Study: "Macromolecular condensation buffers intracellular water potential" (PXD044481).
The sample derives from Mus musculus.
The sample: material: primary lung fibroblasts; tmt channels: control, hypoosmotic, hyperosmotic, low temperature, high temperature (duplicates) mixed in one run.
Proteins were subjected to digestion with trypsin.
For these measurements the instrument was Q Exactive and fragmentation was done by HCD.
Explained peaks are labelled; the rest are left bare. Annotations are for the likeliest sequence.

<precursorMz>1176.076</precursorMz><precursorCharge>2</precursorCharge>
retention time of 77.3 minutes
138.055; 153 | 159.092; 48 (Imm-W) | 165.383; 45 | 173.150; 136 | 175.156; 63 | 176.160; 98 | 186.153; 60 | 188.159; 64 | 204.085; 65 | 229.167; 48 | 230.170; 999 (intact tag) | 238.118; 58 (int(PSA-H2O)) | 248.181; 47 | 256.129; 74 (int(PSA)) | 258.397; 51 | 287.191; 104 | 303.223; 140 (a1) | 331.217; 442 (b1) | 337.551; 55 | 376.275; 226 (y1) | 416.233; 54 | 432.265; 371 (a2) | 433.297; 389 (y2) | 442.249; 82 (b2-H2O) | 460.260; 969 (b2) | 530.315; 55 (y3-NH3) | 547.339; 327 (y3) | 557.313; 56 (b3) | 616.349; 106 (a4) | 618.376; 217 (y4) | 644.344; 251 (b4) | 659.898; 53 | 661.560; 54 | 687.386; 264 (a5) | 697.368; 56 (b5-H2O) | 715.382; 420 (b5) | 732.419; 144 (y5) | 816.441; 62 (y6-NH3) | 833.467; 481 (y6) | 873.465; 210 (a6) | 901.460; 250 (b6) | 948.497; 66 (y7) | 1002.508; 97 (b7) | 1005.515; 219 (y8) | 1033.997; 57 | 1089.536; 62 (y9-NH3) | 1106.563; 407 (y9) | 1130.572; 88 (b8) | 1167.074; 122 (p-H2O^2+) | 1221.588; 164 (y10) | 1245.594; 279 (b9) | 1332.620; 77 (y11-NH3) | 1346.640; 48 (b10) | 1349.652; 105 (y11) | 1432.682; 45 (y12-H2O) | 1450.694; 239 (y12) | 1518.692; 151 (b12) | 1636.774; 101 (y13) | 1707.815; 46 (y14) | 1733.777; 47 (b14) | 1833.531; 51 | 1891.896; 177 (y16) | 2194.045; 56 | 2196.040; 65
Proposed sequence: [TMT6plex]-TEPSAWTQDTGDTNANGK[TMT6plex]
Probability correct: 99%
Chemical formula: C93[13C]8H157N25[15N]2O37 | Protein: Protein LYRIC (Mtdh, Q80WJ7)